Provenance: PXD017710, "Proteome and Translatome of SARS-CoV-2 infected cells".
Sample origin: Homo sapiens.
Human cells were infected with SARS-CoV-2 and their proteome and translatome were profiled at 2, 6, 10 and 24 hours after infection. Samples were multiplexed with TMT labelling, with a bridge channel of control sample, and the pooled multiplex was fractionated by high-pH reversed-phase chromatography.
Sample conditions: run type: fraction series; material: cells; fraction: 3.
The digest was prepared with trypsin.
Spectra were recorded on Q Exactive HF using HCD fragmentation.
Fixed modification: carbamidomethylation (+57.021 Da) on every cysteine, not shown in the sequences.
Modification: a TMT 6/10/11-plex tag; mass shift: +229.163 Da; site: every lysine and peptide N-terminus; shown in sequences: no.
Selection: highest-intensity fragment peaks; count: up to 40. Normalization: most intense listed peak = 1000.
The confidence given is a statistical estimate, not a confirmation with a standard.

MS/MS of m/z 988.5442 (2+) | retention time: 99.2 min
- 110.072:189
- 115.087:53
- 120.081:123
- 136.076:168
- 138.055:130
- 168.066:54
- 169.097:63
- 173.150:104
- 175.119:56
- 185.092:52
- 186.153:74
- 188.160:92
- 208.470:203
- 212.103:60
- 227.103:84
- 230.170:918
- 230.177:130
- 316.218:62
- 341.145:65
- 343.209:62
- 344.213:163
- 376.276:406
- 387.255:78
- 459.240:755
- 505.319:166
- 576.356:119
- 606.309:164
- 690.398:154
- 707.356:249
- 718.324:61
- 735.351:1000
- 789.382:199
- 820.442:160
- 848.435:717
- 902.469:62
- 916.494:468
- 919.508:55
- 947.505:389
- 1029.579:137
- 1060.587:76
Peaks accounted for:
120.081 immonium F
227.103 int. PE
230.170 tag ion
316.218 a_1
341.145 int. PEN
344.213 b_1
376.276 y_1
459.240 b_2
505.319 y_2
576.356 y_3
606.309 b_3
690.398 y_4
707.356 a_4
718.324 b_4-NH3
735.351 b_4
820.442 a_5
848.435 b_5
916.494 y_6
919.508 a_6
947.505 b_6
1029.579 y_7
1060.587 b_7
Proposed sequence: NDFEIVLPENAEK
Estimated probability: 99%
Calculated mass: 1975.0668 Da | Precursor error: +3.6 ppm | Matched intensity: 78% | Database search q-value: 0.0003 | Neutral mass: 1975.074 Da | Stretches of unproven order: P8-E9